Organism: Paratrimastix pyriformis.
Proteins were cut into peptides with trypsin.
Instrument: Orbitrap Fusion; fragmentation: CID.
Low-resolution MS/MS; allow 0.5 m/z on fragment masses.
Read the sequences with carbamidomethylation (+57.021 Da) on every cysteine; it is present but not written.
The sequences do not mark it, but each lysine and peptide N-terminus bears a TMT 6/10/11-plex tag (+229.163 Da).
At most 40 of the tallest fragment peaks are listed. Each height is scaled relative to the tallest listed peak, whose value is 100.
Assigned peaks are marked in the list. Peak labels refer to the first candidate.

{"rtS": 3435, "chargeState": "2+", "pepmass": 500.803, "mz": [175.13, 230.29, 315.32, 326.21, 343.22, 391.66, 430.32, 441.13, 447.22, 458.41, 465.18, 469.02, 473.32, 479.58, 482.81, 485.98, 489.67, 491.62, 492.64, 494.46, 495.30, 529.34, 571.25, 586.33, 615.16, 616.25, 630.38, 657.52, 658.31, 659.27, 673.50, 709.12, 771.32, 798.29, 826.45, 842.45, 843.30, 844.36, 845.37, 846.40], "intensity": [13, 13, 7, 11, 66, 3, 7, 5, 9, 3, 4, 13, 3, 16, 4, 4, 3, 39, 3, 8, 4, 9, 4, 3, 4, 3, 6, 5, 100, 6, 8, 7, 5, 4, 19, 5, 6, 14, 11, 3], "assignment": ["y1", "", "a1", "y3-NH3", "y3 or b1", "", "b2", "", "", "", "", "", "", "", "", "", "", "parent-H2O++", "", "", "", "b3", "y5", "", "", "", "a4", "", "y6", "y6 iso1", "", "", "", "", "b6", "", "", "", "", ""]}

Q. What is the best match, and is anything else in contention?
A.
- ISVEPAR | 85%

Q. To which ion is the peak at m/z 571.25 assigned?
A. m/z 571.25, ion y5, the last 5 residues (VEPAR), charge 1+.

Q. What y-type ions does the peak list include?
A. y1, y5 and y6.